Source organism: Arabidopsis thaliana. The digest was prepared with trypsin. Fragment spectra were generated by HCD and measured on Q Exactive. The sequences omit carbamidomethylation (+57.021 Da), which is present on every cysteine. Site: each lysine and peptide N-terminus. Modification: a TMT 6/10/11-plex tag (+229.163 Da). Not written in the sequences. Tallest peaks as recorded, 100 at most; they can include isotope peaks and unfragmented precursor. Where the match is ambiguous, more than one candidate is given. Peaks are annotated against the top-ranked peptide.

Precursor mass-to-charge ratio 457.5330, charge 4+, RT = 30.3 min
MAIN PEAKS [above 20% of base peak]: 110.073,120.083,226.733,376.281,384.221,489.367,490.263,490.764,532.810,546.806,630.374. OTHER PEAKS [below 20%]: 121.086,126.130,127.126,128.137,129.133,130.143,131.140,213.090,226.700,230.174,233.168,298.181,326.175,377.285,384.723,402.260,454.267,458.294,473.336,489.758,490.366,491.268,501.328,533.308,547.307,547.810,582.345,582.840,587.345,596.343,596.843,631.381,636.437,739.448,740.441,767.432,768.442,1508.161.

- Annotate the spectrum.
  110.073 [imm(H)], 120.083 [imm(F)], 121.086 [imm(F) isotope], 126.130 [reporter], 127.126 [reporter], 128.137 [reporter], 129.133 [reporter], 130.143 [reporter], 131.140 [reporter], 213.090 [internal PD], 230.174 [tag ion], 326.175 [internal PDI], 376.281 [y1], 377.285 [y1 isotope], 384.221 [b5 2+], 384.723 [b5 2+ isotope], 402.260 [b2], 473.336 [a3], 489.367 [y2], 490.263 [b7 2+], 490.366 [y2 isotope], 490.764 [b7 2+ isotope], 491.268 [b7 2+ 2nd isotope], 501.328 [b3], 546.806 [b8 2+], 547.307 [b8 2+ isotope], 547.810 [b8 2+ 2nd isotope], 596.343 [b9 2+], 596.843 [b9 2+ isotope], 630.374 [b4], 631.381 [b4 isotope], 636.437 [y3], 739.448 [a5], 740.441 [y11-NH3 2+], 767.432 [b5], 768.442 [b5 isotope]

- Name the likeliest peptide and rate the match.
  TAVEHPDIVFLK
Reliability: very strong

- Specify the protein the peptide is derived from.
  Thioredoxin-like 2-2, chloroplastic (At4g29670, Q8LCT3), residues 148 to 159; it is shared, with other genes numbering 2.